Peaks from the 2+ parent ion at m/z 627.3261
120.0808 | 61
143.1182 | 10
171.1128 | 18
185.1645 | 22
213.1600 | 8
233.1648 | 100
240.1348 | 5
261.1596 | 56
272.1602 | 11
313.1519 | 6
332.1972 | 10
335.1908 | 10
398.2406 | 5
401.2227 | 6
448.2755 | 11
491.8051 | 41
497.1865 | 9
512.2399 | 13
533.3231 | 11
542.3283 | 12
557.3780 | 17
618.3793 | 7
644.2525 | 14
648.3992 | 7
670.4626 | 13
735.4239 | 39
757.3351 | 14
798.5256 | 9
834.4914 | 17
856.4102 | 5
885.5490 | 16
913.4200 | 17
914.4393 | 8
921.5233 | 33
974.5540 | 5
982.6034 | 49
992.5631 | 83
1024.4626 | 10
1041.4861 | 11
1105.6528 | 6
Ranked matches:
- LVQGVIFSC(mmts)GGK (confidence 99%)
Chemical formula: C55H92N14O15S2; Monoisotopic mass: 1252.6308 Da; Mass error: +5.5 ppm; Matched intensity: 30%; Backbone bonds with an ion: 7 of 11; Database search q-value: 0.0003; Organism: Rattus norvegicus; Precursor neutral mass: 1252.638 Da; Residues the ladder does not order: L1-V2, S8-C9, G10-K12
Ions assigned: immonium F (120.0808) | a2 (185.1645) | b2 (213.1600) | y3 (261.1596) | b4 (398.2406) | y5 (497.1865) | y10-H2O++ (512.2399) | y6 (644.2525) | y7 (757.3351) | y8 (856.4102) | y9 (913.4200) | y10-NH3 (1024.4626) | y10 (1041.4861)
Probable second peptide in the scan: FLASVSTVLTSK/2 at m/z 626.86, with b3 (332.1972) | y3 (335.1908) | y4 (448.2755) | y7 (735.4239) | y8 (834.4914) | y9 (921.5233) | y10 (992.5631) | y11 (1105.6528)

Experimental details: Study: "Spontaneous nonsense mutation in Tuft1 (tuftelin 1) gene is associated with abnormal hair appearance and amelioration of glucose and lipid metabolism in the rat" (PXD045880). The sample analysed here came from Rattus norvegicus. The sample: strain: BXH6 recombinant inbred; material: liver; genotype: Tuft1 nonsense mutant. Proteins were proteolysed with trypsin. Instrument: Orbitrap Exploris 480; fragmentation: HCD.